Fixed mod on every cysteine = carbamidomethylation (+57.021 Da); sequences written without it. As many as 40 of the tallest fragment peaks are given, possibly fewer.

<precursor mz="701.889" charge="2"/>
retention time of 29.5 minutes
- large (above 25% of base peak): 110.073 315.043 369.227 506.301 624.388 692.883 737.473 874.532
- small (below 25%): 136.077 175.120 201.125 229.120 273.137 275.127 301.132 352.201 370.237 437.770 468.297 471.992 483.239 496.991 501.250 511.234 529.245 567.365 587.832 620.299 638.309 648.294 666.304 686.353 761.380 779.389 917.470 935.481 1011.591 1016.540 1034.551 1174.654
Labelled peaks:
mz,ion
874.53,y8
624.39,y6
737.47,y7
369.23,y3
692.88,parent-18^2
506.30,y9^2
110.07,imm. H
529.25,b4
437.77,y8^2
587.83,y10^2
1034.55,b9
666.30,b5
1011.59,y9
352.20,y3-17
468.30,y4
779.39,b6
638.31,a5
935.48,b8
501.25,a4
301.13,internal YH
201.13,a2
511.23,b4-18
648.29,b5-18
175.12,y1
275.13,internal HH
1016.54,b9-18
229.12,b2
273.14,internal YH-28
136.08,imm. Y
1174.65,y10
761.38,b6-18
567.37,y5
917.47,b8-18
Sequence: EVYHHLGVVPPR (prob. 0.99)
Mods: none; Chemical formula: C65H99N19O16; Theoretical neutral mass: 1401.7517 Da; Matched intensity: 90%

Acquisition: Organism: Homo sapiens. Fragmentation was carried out by HCD.